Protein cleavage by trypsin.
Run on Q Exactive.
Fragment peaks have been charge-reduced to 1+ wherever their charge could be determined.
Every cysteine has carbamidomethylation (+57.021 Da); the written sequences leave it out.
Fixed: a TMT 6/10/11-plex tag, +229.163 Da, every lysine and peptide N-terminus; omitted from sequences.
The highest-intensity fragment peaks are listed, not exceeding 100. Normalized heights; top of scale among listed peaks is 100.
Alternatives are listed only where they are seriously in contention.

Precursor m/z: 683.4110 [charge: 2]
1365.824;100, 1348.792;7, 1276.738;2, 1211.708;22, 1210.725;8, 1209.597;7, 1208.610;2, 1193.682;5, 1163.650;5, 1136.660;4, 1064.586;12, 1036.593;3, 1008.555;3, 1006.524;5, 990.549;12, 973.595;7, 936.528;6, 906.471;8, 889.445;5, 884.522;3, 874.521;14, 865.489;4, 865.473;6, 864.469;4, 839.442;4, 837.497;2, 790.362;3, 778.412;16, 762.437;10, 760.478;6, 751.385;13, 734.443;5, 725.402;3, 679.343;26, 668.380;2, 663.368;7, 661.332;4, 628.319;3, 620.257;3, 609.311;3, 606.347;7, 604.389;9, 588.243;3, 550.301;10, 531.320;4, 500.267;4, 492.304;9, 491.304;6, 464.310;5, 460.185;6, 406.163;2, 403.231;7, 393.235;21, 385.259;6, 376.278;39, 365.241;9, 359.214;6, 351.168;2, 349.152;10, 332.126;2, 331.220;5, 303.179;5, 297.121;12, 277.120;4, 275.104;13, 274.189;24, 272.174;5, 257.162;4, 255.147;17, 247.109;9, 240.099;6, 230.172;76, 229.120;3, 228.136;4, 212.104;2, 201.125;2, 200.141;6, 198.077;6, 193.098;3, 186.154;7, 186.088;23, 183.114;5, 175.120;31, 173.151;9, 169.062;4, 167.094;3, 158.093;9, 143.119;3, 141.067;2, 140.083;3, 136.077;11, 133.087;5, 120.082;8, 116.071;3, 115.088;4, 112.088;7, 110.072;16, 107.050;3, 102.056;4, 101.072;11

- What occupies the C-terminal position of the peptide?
  The residue is lysine (K).

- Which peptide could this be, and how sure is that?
  YVNGVLDK, probability 99%

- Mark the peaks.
  imm Y = 136.077; cleaved tag = 230.172; a1 = 365.241; y1 = 376.278; b1 = 393.235; a2 = 464.310; y2 = 491.304; b2 = 492.304; y3 = 604.389; b3 = 606.347; b4 = 663.368; a5 = 734.443; y5 = 760.478; b5 = 762.437; y6 = 874.521; y7 = 973.595; b7 = 990.549; p = 1365.824

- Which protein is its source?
  Transcription antitermination protein NusB (nusB, Q0K7T8), residues 151 to 158.

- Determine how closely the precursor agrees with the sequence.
  By calculation the m/z is 683.4107, which means an error of +0.4 ppm.

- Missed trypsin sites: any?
  None.